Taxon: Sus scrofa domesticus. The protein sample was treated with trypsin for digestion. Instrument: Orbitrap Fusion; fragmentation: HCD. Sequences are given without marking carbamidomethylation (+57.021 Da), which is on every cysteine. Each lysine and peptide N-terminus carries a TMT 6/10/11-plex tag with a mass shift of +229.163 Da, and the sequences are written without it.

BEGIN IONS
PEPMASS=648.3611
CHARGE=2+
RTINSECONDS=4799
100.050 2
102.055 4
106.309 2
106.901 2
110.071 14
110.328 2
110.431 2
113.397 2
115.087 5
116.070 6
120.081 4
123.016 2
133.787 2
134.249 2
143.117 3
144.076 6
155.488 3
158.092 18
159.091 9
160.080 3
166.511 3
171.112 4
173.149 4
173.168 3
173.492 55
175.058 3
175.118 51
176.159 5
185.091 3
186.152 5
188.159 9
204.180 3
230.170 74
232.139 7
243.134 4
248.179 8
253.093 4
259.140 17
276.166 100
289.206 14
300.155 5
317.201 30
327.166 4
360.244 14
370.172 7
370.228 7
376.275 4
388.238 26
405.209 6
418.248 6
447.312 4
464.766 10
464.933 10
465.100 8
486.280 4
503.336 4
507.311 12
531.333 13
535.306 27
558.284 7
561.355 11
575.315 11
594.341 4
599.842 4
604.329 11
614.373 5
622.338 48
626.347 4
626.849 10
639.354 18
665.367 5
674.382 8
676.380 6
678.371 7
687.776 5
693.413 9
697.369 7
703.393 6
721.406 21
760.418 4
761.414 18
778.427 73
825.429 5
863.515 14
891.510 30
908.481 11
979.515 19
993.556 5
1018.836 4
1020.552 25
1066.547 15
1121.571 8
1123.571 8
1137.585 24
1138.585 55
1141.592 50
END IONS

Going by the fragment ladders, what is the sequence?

The precursor ion (m/z 648.3611, charge 2+) has a neutral mass of 1294.708 Da.

y series from the C-terminal end, starting value H2O + H+ (19.018):
y1 175.118: +156.100 = R
y2 276.166: +101.048 = T
y3 405.209: +129.043 = E
y5 575.315: +170.106 = possibly A + V, or G + L/I
y6 674.382: +99.067 = V
y7 761.414: +87.032 = S
y8 908.481: +147.067 = F
y9 979.515: +71.034 = A
Gap between the last y ion and the whole peptide (MH+): 316.20 = S with the terminal +229.16

b fragments, read from the N-terminus, starting with one proton (1.007):
b1 317.201: +316.194 = S with the terminal +229.16
b2 388.238: +71.037 = A
b3 535.306: +147.068 = F
b4 622.338: +87.032 = S
b5 721.406: +99.068 = V
b6 778.427: +57.021 = G
b7 891.510: +113.083 = L/I
b8 1020.552: +129.042 = E
Taking water and the last b ion from MH+ leaves 257.15 = possibly R + T

SAFSVGLETR, calculated mass 1294.708 Da, is the peptide that was matched. The mass differences alone cannot distinguish L from I.

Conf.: high
Matched peaks: 276.166 (y2) | 230.170 (intact tag) | 778.427 (b6) | 175.118 (y1) | 622.338 (b4) | 317.201 (b1) | 891.510 (b7) | 535.306 (b3) | 388.238 (b2) | 1020.552 (b8) | 721.406 (b5) | 979.515 (y9) | 639.354 (p-H2O^2) | 761.414 (y7) | 158.092 (y1-NH3) | 259.140 (y2-NH3) | 289.206 (a1) | 360.244 (a2) | 863.515 (a7) | 507.311 (a3) | 908.481 (y8) | 575.315 (y5) | 604.329 (b4-H2O) | 693.413 (a5) | 674.382 (y6) | 370.228 (b2-H2O) | 558.284 (y5-NH3) | 703.393 (b5-H2O) | 405.209 (y3) | 300.155 (int GLE) | 171.112 (int GL) | 594.341 (a4) | 243.134 (int LE) | 760.418 (b6-H2O) | 120.081 (imm F) | 102.055 (imm E) | 143.117 (int GL-CO)
Apparently also in the isolation window: TSLM(+15.99)LNWTKPEHDGGAK (4+, m/z 647.86): 376.275 (y1) | 418.248 (b2) | 447.312 (y2) | 531.333 (b3) | 561.355 (y4) | 676.380 (y5) | 678.371 (b4)